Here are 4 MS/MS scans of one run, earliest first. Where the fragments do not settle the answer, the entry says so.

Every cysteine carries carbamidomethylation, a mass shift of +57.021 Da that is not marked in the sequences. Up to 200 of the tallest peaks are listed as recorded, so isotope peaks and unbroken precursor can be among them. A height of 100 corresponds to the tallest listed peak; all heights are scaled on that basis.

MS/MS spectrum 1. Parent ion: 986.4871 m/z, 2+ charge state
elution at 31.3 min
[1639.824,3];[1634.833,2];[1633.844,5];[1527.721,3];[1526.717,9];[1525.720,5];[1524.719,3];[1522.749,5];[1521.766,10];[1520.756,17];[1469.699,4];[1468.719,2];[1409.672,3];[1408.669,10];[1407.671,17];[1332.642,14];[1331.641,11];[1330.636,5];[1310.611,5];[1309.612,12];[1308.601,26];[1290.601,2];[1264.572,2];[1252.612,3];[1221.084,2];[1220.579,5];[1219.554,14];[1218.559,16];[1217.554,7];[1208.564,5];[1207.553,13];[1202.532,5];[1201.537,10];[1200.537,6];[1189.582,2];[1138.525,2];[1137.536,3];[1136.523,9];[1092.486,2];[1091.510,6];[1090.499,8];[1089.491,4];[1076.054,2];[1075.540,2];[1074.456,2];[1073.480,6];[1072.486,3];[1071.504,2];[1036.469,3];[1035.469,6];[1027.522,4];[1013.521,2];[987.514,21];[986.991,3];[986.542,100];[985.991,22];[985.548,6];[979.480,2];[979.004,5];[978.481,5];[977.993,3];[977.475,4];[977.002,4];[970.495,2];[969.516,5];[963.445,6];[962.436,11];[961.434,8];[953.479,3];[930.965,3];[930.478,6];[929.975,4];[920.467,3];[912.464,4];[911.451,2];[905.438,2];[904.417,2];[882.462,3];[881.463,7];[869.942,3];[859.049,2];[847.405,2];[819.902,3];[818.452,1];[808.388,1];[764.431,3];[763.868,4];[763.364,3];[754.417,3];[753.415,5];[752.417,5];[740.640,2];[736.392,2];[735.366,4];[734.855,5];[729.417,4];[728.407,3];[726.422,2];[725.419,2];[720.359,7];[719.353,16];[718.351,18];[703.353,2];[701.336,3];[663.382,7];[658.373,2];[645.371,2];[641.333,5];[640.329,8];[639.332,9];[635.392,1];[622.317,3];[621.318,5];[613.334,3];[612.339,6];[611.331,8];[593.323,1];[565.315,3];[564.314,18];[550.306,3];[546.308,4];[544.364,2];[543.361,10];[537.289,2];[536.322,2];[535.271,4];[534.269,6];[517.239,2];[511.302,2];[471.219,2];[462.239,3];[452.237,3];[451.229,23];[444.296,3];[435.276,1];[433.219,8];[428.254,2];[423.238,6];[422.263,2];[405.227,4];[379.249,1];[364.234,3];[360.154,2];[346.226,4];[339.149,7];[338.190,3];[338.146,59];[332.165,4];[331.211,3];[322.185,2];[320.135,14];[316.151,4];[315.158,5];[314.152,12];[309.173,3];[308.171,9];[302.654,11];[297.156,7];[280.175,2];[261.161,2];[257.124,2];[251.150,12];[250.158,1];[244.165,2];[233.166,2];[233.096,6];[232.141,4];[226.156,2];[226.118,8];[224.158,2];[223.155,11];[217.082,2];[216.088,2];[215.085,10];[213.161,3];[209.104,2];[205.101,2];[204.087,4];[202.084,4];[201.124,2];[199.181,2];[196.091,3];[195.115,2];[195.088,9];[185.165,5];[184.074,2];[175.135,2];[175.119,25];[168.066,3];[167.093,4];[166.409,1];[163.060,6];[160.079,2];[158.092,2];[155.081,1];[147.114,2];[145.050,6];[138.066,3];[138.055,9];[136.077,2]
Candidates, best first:
  MTVLGHIQQGGEPSPFDR as its M+3 isotope - tentative
  MTVLGHIQ(+0.98)QGGEPSPFDR as its M+2 isotope - tentative
The extra dalton could be deamidation or an isotope peak.
Interpreted peaks under the best match: 158.092 [y1-NH3] | 175.119 [y1] | 205.101 [a2] | 215.085 [b2-H2O] | 216.088 [b2-H2O isotope] | 233.096 [b2] | 314.152 [b3-H2O] | 315.158 [b3-H2O isotope] | 332.165 [b3] | 517.239 [y4-NH3] | 534.269 [y4] | 535.271 [y4 isotope] | 611.331 [a6] | 612.339 [a6 isotope] | 621.318 [b6-H2O] | 622.317 [b6-H2O isotope] | 639.332 [b6] | 701.336 [y6-NH3] | 718.351 [y6] | 719.353 [y6 isotope] | 720.359 [y6 2nd isotope] | 752.417 [b7] | 753.415 [b7 isotope] | 754.417 [b7 2nd isotope] | 847.405 [y7] | 904.417 [y8] | 961.434 [y9] | 962.436 [y9 isotope] | 963.445 [y9 2nd isotope] | 1071.504 [y10-H2O] | 1072.486 [y10-NH3] | 1089.491 [y10] | 1090.499 [y10 isotope] | 1091.510 [y10 2nd isotope] | 1200.537 [y11-NH3] | 1201.537 [y11-NH3 isotope] | 1202.532 [y11-NH3 2nd isotope] | 1217.554 [y11] | 1218.559 [y11 isotope] | 1219.554 [y11 2nd isotope] | 1330.636 [y12] | 1331.641 [b13-NH3] | 1332.642 [b13-NH3 isotope] | 1524.719 [y14] | 1525.720 [y14 isotope] | 1526.717 [y14 2nd isotope] | 1527.721 [y14 3rd isotope]
Probably co-isolated: EAHILVTATGCCDVIVGR (2+), giving 232.141 [y2] | 331.211 [y3] | 338.146 [b3] | 444.296 [y4] | 451.229 [b4] | 543.361 [y5] | 564.314 [b5] | 663.382 [b6] | 764.431 [b7] | 1035.469 [y9] | 1136.523 [y10] | 1207.553 [y11] | 1308.601 [y12] | 1407.671 [y13] | 1520.756 [y14] | 1633.844 [y15]

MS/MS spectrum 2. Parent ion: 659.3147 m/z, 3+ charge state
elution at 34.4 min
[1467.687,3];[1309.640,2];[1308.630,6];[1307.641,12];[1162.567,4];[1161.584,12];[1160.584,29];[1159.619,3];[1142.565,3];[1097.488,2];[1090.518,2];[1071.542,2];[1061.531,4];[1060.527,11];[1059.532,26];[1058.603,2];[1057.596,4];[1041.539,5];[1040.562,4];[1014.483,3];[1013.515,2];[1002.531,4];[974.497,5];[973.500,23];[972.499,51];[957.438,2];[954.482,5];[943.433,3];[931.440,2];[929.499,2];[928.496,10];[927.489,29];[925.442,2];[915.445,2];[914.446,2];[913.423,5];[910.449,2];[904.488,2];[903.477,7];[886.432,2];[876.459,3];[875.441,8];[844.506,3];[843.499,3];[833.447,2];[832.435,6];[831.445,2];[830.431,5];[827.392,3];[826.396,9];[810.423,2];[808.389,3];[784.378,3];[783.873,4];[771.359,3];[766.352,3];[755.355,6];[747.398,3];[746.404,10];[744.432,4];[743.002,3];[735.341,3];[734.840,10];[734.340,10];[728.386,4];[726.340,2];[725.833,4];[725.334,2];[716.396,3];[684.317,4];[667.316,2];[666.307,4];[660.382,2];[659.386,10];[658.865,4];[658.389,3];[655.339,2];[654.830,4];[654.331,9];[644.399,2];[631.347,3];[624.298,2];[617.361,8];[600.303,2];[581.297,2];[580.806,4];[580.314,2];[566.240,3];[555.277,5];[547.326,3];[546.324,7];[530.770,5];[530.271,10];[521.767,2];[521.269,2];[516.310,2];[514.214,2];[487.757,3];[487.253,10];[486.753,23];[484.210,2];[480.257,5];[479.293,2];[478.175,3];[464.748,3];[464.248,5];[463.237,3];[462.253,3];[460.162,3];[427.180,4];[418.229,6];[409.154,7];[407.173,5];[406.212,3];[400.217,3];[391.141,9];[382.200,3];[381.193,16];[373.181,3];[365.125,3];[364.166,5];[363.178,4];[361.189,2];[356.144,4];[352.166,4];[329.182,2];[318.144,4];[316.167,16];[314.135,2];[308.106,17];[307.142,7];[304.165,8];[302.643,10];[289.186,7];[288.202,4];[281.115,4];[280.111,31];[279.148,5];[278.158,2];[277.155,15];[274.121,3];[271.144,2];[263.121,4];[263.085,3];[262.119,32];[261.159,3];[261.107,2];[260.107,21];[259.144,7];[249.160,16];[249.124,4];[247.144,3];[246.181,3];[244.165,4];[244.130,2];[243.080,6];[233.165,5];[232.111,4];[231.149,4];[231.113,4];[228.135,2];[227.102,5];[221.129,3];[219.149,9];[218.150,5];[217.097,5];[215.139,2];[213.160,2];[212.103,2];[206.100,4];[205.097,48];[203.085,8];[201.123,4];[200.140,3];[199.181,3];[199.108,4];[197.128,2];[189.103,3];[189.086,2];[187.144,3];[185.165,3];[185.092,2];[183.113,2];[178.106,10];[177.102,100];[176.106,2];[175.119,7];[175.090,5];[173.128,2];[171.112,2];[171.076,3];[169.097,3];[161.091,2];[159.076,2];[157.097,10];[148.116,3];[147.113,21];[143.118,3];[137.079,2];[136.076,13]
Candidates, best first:
  GFGFVCFTSPEEAKEAAK as its M+1 isotope - confident
Interpreted peaks: 147.113 [y1] | 148.116 [y1 isotope] | 157.097 [internal SP-CO] | 161.091 [internal TS-CO] | 171.076 [internal TS-H2O] | 177.102 [a2] | 178.106 [a2 isotope] | 185.092 [internal SP] | 189.086 [internal TS] | 199.108 [internal PE-CO] | 200.140 [y2-H2O] | 201.123 [y2-NH3] | 205.097 [b2] | 206.100 [b2 isotope] | 218.150 [y2] | 219.149 [internal FV-CO] | 221.129 [internal FT-CO] | 227.102 [internal PE] | 231.113 [internal FT-H2O] | 232.111 [internal VC-CO] | 247.144 [internal FV] | 249.124 [internal FT] | 260.107 [internal VC] | 261.107 [internal VC isotope] | 262.119 [b3] | 263.121 [b3 isotope] | 280.111 [internal CF-CO] | 281.115 [internal CF-CO isotope] | 289.186 [y3] | 304.165 [internal GFV] | 308.106 [internal CF] | 314.135 [internal SPE] | 329.182 [internal EAK] | 352.166 [internal FGF] | 356.144 [internal PEE] | 391.141 [internal CFT-H2O] | 400.217 [y4-H2O] | 407.173 [internal FVC] | 409.154 [internal CFT] | 418.229 [y4] | 427.180 [internal PEEA] | 486.753 [y9++] | 487.253 [y9++ isotope] | 487.757 [y9++ 2nd isotope] | 521.269 [y10-H2O++] | 521.767 [y10-H2O++ isotope] | 530.271 [y10++] | 530.770 [y10++ isotope] | 546.324 [y5] | 547.326 [y5 isotope] | 555.277 [internal PEEAK] | 617.361 [y6] | 654.331 [y12++] | 654.830 [y12++ isotope] | 684.317 [internal PEEAKE] | 725.334 [y13-H2O++] | 725.833 [y13-NH3++] | 726.340 [y13-NH3++ isotope] | 728.386 [y7-H2O] | 734.340 [y13++] | 734.840 [y13++ isotope] | 735.341 [y13++ 2nd isotope] | 746.404 [y7] | 783.873 [y14++] | 784.378 [y14++ isotope] | 875.441 [y8] | 954.482 [y9-H2O] | 972.499 [y9] | 973.500 [y9 isotope] | 974.497 [y9 2nd isotope] | 1059.532 [y10] | 1060.527 [y10 isotope] | 1061.531 [y10 2nd isotope] | 1142.565 [y11-H2O] | 1160.584 [y11] | 1161.584 [y11 isotope] | 1307.641 [y12] | 1467.687 [y13]

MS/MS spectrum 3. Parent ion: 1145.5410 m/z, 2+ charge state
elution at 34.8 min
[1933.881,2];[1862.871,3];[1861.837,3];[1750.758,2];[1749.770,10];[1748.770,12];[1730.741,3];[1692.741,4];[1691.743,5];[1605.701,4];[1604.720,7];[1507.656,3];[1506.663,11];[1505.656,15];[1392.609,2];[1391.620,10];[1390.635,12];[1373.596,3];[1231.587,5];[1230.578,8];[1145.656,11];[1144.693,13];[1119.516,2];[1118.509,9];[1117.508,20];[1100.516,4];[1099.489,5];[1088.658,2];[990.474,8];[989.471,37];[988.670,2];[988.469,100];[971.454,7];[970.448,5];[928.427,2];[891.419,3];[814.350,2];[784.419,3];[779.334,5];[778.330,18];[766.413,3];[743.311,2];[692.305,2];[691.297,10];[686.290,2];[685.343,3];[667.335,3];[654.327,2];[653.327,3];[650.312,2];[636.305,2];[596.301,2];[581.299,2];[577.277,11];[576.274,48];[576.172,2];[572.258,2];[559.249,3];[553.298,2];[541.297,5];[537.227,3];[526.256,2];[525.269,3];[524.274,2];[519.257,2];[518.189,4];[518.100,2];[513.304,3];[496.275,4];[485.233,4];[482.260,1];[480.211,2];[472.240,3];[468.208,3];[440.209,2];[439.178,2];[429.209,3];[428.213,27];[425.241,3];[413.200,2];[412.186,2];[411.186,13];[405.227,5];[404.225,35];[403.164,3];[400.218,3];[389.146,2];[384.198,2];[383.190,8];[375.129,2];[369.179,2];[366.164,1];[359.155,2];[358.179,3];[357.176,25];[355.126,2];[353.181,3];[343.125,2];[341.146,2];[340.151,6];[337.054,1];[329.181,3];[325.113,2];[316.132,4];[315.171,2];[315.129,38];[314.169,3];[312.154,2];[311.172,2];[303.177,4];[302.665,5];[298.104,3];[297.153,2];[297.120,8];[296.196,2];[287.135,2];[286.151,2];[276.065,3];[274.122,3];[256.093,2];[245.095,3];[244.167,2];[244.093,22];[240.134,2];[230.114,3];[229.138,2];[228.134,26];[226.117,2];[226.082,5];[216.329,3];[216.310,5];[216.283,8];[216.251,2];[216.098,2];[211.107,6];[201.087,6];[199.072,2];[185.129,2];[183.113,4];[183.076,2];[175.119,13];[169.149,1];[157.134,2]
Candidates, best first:
  INEALGSVDCLEPLSDGDTQR as its M+1 isotope - confident
Interpreted peaks: 157.134 [internal AL-CO] | 175.119 [y1] | 183.076 [internal EA-H2O] | 185.129 [internal AL] | 201.087 [internal EA] | 211.107 [b2-NH3] | 216.098 [internal NE-CO] | 226.082 [internal NE-H2O] | 228.134 [b2] | 229.138 [b2 isotope] | 230.114 [internal TQ] | 244.093 [internal NE] | 245.095 [internal NE isotope] | 274.122 [internal CL] | 276.065 [internal DC] | 286.151 [y2-NH3] | 297.120 [internal NEA-H2O] | 303.177 [y2] | 314.169 [internal EAL] | 315.129 [internal NEA] | 316.132 [internal NEA isotope] | 329.181 [a3] | 340.151 [b3-NH3] | 357.176 [b3] | 358.179 [b3 isotope] | 359.155 [internal GSVD] | 389.146 [internal DCL] | 400.218 [a4] | 403.164 [internal CLE] | 404.225 [y3] | 405.227 [y3 isotope] | 411.186 [b4-NH3] | 412.186 [b4-NH3 isotope] | 413.200 [internal PLSD] | 428.213 [b4] | 513.304 [a5] | 518.189 [internal DCLE] | 519.257 [y4] | 524.274 [b5-NH3] | 541.297 [b5] | 576.274 [y5] | 577.277 [y5 isotope] | 581.299 [b6-NH3] | 667.335 [b7-H2O] | 685.343 [b7] | 691.297 [y6] | 692.305 [y6 isotope] | 766.413 [b8-H2O] | 778.330 [y7] | 779.334 [y7 isotope] | 784.419 [b8] | 891.419 [y8] | 970.448 [y9-H2O] | 971.454 [y9-H2O isotope] | 988.469 [y9] | 989.471 [y9 isotope] | 990.474 [y9 2nd isotope] | 1099.489 [y10-H2O] | 1117.508 [y10] | 1118.509 [y10 isotope] | 1119.516 [y10 2nd isotope] | 1373.596 [y12-NH3] | 1390.635 [y12] | 1505.656 [y13] | 1506.663 [y13 isotope] | 1507.656 [y13 2nd isotope] | 1604.720 [y14] | 1691.743 [y15] | 1692.741 [y15 isotope] | 1730.741 [y16-H2O] | 1748.770 [y16] | 1749.770 [y16 isotope] | 1861.837 [y17]

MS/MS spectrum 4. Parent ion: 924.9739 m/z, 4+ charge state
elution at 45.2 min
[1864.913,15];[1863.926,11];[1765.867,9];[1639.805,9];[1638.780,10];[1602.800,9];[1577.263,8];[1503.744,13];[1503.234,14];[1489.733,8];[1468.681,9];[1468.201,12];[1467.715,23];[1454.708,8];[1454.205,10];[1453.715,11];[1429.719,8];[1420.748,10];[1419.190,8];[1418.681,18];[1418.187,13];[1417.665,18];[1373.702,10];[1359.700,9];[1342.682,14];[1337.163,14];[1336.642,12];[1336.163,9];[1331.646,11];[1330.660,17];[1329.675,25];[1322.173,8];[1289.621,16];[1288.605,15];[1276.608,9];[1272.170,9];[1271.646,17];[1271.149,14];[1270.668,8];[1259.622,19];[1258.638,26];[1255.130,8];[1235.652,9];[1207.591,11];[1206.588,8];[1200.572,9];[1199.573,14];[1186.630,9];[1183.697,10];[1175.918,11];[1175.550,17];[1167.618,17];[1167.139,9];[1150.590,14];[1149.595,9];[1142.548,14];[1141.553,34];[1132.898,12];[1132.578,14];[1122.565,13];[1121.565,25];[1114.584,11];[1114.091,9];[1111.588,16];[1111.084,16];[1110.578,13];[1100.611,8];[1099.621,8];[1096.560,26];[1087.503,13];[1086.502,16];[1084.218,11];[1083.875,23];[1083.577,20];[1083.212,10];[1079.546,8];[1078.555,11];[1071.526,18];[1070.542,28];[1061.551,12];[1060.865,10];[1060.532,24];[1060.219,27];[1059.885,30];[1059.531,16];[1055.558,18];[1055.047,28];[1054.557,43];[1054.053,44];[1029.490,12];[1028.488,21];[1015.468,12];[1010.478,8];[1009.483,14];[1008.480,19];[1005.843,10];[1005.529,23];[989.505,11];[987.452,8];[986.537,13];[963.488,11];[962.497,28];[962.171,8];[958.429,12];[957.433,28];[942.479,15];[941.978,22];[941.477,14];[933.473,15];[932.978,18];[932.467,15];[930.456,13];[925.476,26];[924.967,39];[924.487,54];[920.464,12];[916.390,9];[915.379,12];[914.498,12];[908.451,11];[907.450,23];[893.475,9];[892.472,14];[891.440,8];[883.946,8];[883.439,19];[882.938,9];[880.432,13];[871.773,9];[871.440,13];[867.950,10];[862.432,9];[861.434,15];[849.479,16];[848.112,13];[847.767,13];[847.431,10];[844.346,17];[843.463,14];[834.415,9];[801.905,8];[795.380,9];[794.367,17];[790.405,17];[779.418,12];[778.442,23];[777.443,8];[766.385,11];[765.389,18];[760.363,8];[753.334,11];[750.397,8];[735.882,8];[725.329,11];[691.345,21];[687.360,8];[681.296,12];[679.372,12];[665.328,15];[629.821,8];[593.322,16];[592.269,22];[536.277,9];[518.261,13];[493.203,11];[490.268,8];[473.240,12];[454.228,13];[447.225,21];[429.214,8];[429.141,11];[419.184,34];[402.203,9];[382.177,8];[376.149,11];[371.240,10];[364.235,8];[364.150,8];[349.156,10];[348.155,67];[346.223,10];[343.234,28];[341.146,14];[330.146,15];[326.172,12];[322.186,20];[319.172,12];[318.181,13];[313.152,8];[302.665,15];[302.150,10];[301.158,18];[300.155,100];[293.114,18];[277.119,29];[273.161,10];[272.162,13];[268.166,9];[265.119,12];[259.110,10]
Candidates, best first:
  VAEFAYEEDVAHLIPKPENLVAHIQDQMYVPK as its M+3 isotope - confident
Interpreted peaks: 272.162 [a3] | 300.155 [b3] | 301.158 [b3 isotope] | 319.172 [y5++] | 322.186 [internal AHL] | 330.146 [internal AEF-H2O] | 341.146 [internal PEN] | 343.234 [y3] | 348.155 [internal AEF] | 349.156 [internal AEF isotope] | 364.150 [internal AYE] | 364.235 [internal HLI] | 382.177 [internal FAY] | 429.214 [b4-H2O] | 447.225 [b4] | 454.228 [internal PENL] | 490.268 [a5] | 518.261 [b5] | 629.821 [y10++] | 665.328 [y11++] | 681.296 [b12++] | 765.389 [y6] | 778.442 [y20+++] | 880.432 [y7] | 932.467 [y16-H2O++] | 941.477 [y16++] | 941.978 [y16++ isotope] | 942.479 [y16++ 2nd isotope] | 962.171 [y25+++] | 962.497 [y25+++ isotope] | 1005.529 [y17++] | 1008.480 [y8] | 1009.483 [y8 isotope] | 1010.478 [y8 2nd isotope] | 1054.053 [y18++] | 1054.557 [y18++ isotope] | 1059.531 [y27+++] | 1083.212 [y28+++] | 1110.578 [y19++] | 1111.084 [y19++ isotope] | 1111.588 [y19++ 2nd isotope] | 1121.565 [y9] | 1122.565 [y9 isotope] | 1167.139 [y20++] | 1235.652 [y21++] | 1258.638 [y10] | 1329.675 [y11] | 1765.867 [b31-NH3++] | 1863.926 [y16-H2O] | 1864.913 [y16-NH3]

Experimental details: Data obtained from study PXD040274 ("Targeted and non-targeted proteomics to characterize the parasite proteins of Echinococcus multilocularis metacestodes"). Derived from Echinococcus multilocularis. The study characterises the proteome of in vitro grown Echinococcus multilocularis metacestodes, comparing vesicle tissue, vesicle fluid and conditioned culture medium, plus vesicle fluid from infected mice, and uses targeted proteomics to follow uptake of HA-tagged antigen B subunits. Vesicle tissue lysed in 8 M urea, reduced, alkylated, short SDS-PAGE, lane cut into five slices, in-gel trypsin digestion; nanoLC C18 40-min gradient on Q Exactive, data-dependent top-10 label-free acquisition. Sample conditions: material: metacestode vesicle tissue; method: nanoLC C18, Q Exactive, data-dependent label-free. Digested with trypsin. Tandem mass spectra were obtained by HCD.